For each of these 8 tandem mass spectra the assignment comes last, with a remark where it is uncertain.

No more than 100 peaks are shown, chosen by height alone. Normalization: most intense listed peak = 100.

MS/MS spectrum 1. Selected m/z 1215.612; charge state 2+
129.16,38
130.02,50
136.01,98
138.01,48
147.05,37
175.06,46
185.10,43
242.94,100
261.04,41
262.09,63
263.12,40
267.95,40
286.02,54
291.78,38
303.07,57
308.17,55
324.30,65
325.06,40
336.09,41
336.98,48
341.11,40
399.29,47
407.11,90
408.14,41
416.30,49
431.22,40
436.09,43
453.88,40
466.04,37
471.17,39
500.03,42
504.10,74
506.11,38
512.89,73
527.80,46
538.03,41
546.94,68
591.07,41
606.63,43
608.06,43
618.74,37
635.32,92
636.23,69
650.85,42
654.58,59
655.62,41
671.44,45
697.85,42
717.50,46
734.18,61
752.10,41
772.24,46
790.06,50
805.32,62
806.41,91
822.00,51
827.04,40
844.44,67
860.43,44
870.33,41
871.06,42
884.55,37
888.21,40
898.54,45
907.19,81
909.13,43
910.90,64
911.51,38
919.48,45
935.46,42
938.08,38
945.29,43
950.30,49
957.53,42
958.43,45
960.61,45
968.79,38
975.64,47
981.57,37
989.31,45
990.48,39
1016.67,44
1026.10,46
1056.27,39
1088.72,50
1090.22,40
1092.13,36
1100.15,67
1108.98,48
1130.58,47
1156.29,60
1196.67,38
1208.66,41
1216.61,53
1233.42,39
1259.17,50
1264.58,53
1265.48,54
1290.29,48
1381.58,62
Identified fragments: nothing assigned
Candidate peptides: unassigned

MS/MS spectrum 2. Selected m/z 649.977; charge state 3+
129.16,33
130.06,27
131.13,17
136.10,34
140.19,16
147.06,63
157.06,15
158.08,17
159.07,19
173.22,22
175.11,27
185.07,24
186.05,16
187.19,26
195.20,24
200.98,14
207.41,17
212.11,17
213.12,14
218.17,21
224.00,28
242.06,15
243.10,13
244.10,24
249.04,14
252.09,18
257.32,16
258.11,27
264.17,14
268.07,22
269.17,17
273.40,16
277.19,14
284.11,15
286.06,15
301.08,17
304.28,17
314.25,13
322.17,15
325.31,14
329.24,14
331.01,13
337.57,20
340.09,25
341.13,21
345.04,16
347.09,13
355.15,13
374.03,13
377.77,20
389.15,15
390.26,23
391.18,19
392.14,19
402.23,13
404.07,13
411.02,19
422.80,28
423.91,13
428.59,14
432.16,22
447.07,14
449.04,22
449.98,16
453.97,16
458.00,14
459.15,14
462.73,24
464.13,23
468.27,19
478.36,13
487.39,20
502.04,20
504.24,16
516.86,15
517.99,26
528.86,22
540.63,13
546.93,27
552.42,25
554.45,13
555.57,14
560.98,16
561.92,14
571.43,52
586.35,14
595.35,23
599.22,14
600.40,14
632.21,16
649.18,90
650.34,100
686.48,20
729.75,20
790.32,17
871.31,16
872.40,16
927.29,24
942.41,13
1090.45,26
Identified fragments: {"147.06": "y1", "129.16": "y1-H2O", "390.26": "y2", "686.48": "y5", "487.39": "y3", "249.04": "a2", "277.19": "b2", "478.36": "b5"}
Candidate peptides:
* [Acetyl]-SFGGSVPLVQMDAKPY[Phospho]K isolated at M+2 - low, 60%

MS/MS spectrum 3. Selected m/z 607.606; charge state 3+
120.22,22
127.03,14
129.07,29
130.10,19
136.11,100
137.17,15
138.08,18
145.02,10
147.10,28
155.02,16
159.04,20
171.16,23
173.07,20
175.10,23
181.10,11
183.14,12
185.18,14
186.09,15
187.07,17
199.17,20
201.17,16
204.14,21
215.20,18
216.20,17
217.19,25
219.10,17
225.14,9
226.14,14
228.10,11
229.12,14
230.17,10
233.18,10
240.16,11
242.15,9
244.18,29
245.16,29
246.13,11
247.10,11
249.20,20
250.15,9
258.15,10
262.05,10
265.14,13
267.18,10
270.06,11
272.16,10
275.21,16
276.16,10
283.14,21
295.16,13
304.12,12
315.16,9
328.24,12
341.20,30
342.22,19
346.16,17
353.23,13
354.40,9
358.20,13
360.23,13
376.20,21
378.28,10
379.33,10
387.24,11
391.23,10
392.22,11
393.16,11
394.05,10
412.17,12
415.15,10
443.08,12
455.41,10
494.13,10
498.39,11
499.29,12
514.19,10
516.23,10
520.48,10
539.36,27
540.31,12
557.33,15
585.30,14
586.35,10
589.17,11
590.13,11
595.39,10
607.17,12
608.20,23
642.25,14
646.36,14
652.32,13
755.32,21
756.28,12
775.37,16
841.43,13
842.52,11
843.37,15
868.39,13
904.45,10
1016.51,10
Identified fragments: nothing assigned
Candidate peptides: unknown

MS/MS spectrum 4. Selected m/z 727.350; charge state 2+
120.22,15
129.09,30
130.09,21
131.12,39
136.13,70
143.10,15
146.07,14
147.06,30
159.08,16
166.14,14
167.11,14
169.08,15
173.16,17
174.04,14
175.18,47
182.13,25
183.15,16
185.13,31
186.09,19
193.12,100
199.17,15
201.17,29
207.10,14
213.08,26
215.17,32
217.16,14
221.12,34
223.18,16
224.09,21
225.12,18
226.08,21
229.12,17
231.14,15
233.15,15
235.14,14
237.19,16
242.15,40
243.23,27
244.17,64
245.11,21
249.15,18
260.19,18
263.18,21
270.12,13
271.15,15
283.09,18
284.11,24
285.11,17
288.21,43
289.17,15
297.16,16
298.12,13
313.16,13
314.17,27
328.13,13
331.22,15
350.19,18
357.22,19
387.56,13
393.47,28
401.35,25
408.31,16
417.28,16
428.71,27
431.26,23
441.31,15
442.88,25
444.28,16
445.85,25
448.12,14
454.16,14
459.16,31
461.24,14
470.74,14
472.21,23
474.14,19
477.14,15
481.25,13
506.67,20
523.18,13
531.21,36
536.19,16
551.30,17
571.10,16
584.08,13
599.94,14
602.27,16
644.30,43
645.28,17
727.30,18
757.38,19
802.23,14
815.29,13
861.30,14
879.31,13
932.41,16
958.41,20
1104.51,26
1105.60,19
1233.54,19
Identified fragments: {"175.18": "y1", "644.30": "y6-H3PO4", "288.21": "y2", "958.41": "y9-H3PO4", "357.22": "y3-H3PO4", "645.28": "y6-H3PO4 iso1", "223.18": "a2", "536.19": "b4-H2O", "120.22": "immonium F", "271.15": "y2-NH3", "233.15": "b2-H2O", "270.12": "y2-H2O"}
Candidate peptides:
* HLFRSATDAS[Phospho]LR - medium, 80%
* HLFRSAT[Phospho]DASLR - very low, 10%

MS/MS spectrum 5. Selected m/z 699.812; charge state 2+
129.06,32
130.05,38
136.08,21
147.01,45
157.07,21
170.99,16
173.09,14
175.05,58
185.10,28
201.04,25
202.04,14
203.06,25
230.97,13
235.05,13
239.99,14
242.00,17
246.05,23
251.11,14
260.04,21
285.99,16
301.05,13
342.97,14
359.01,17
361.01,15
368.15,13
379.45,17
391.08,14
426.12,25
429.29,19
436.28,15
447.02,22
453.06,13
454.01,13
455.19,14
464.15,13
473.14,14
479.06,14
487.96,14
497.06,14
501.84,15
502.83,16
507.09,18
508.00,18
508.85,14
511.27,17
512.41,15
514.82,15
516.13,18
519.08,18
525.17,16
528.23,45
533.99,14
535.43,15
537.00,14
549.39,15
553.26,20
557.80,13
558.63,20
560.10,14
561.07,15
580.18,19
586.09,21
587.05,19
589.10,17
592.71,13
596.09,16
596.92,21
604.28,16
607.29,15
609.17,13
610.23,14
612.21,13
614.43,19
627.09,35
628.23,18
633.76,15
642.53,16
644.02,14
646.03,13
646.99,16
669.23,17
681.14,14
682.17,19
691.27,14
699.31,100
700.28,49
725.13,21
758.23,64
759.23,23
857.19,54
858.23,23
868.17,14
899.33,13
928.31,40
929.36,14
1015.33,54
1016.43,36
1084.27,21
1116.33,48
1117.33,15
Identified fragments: {"758.23": "y6", "175.05": "y1", "857.19": "y7", "1015.33": "y9", "1116.33": "y10", "528.23": "y4", "928.31": "y8", "1016.43": "y9 iso1", "627.09": "y5", "185.10": "b2-H3PO4", "858.23": "y7 iso1", "759.23": "y6 iso1", "558.63": "y10^2", "429.29": "y7^2", "628.23": "y5 iso1", "285.99": "b3-H3PO4", "1117.33": "y10 iso1", "929.36": "y8 iso1", "391.08": "y3", "453.06": "b4-H2O", "609.17": "y5-H2O or y11^2"}
Candidate peptides:
* T[Phospho]TTSAVMVHCLR - low, 40%
* TTT[Phospho]SAVMVHCLR - very low, 30%
* TT[Phospho]TSAVMVHCLR - very low, 25%

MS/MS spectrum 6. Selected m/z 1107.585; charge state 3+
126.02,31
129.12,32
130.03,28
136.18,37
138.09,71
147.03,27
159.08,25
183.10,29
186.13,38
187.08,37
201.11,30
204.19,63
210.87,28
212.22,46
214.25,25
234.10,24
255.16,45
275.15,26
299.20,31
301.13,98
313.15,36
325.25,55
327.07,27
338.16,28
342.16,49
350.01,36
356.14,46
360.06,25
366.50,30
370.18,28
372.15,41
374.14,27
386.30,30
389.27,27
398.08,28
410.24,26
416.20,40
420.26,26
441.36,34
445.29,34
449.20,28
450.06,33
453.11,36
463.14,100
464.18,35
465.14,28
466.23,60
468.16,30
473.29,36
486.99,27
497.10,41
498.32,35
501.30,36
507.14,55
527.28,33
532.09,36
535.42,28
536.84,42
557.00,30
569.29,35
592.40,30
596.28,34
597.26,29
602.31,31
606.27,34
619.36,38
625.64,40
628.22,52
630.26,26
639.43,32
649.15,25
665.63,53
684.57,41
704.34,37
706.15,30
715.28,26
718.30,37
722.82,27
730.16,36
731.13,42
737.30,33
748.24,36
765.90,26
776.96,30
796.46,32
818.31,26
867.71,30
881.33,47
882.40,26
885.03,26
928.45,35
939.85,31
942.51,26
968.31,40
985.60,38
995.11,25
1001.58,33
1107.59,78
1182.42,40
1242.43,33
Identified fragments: nothing assigned
Candidate peptides: none found

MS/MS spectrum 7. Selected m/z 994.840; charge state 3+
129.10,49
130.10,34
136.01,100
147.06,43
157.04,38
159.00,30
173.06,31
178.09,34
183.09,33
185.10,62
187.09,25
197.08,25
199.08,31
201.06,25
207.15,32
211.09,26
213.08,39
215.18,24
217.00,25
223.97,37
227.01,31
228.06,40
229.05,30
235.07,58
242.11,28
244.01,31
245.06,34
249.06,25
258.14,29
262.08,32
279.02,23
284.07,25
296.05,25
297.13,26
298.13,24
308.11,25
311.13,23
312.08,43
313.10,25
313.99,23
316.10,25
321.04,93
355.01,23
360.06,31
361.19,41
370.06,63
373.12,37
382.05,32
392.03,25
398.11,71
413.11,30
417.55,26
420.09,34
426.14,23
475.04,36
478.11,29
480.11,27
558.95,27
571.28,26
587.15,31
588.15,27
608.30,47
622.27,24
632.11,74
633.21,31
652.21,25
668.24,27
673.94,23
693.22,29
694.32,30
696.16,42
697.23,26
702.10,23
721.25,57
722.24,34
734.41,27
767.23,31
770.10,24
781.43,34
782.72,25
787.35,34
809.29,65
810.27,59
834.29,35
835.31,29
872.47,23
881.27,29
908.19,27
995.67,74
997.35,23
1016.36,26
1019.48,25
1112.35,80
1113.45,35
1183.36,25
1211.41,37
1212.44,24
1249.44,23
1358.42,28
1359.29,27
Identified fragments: nothing assigned
Candidate peptides: unidentified

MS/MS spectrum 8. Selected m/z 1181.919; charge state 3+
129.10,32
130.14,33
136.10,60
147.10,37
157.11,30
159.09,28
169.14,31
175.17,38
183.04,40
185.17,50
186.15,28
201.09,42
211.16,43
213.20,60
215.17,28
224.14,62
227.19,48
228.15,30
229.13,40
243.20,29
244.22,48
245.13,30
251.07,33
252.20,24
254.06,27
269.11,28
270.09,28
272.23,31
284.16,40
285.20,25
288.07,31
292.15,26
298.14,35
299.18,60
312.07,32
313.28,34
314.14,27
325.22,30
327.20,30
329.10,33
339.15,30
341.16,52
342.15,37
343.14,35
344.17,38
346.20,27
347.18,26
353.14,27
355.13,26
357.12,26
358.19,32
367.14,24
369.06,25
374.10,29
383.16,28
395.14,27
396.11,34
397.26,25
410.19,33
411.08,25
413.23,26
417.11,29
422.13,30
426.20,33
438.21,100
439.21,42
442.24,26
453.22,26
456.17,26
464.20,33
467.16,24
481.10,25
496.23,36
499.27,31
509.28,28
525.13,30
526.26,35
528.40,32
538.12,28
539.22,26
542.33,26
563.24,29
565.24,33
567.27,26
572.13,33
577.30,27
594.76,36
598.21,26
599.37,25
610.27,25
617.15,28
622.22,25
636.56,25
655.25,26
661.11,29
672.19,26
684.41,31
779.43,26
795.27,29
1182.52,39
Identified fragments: nothing assigned
Candidate peptides: no confident match

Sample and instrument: Organism: Mus musculus. Spectra from Orbitrap Fusion Lumos. Fragment m/z values are accurate only to about 0.5.